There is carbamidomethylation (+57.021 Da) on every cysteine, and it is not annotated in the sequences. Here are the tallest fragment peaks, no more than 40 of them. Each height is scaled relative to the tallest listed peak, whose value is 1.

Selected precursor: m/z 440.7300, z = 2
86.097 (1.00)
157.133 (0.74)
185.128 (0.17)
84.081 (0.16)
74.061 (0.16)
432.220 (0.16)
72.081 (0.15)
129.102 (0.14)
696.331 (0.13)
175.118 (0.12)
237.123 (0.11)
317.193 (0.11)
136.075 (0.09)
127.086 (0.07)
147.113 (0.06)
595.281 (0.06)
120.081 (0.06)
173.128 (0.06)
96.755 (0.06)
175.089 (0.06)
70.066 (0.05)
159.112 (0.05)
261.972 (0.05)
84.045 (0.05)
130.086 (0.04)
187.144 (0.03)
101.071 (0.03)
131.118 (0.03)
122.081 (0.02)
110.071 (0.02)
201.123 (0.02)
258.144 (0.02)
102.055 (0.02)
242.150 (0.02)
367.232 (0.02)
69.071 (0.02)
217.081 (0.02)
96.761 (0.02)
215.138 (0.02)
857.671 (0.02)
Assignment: AITYDAAR, probability 99%
Modifications: none
Molecular formula: C38H61N11O13
Theoretical neutral mass: 879.4450 Da
Precursor mass error: +0.5 ppm
Backbone bonds with an ion: 5 of 7
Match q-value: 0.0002
Observed mass: 879.445 Da
Residues the ladder does not order: A1-I2
Matched peaks:
m/z 86.097: immonium L/I
m/z 157.133: a2
m/z 185.128: b2
m/z 74.061: immonium T
m/z 432.220: y4
m/z 696.331: y6
m/z 175.118: y1
m/z 317.193: y3
m/z 136.075: immonium Y
m/z 595.281: y5
m/z 187.144: int. IT-CO
m/z 215.138: int. IT

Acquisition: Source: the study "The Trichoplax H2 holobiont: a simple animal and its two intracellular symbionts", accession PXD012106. organism=Trichoplax sp. H2. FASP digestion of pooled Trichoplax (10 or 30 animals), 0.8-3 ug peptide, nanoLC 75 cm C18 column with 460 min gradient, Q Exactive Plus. Digestion enzyme: trypsin. The method of fragmentation was HCD.